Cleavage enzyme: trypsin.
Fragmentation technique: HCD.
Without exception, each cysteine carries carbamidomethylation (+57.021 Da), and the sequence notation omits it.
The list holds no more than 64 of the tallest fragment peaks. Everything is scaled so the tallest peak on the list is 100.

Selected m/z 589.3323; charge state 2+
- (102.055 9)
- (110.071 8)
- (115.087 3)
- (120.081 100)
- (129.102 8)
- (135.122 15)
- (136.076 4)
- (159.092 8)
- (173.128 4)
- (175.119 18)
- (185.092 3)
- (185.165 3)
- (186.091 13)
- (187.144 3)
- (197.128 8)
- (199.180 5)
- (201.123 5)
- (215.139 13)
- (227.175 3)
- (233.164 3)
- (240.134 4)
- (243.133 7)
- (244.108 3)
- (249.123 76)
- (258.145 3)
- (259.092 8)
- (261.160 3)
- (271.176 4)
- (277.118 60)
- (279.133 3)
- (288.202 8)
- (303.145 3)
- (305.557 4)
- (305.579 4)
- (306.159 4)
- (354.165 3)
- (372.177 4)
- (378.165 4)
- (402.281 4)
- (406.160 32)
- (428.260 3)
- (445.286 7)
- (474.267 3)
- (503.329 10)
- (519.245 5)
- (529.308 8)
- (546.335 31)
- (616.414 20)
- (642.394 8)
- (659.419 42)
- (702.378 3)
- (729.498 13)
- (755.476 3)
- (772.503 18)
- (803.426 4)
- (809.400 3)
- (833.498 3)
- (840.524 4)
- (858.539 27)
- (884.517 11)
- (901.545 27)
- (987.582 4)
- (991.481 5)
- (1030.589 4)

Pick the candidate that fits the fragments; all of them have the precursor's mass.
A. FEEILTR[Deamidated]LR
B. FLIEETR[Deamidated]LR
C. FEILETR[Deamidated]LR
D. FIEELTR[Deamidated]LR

A fits best. b and y ions that find a matching peak: 11 for A, 6 for B, 7 for C and 8 for D.

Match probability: 90%
Marked peaks:
y1	175.119
y2	288.202
y3	445.286
y4	546.335
y5	659.419
y6	772.503
y7	901.545
y8	1030.589
b2	277.118
b3	406.160
b4	519.245
y2-NH3	271.176
y3-NH3	428.260
y4-NH3	529.308
y5-NH3	642.394
y6-NH3	755.476
y7-NH3	884.517
a2	249.123
a3	378.165
LT-CO internal	187.144
LT-H2O internal	197.128
IL-CO internal	199.180
LT internal	215.139
IL internal	227.175
EI internal	243.133
EE internal	259.092
EEI-H2O internal	354.165
EEI internal	372.177
imm E	102.055
imm F	120.081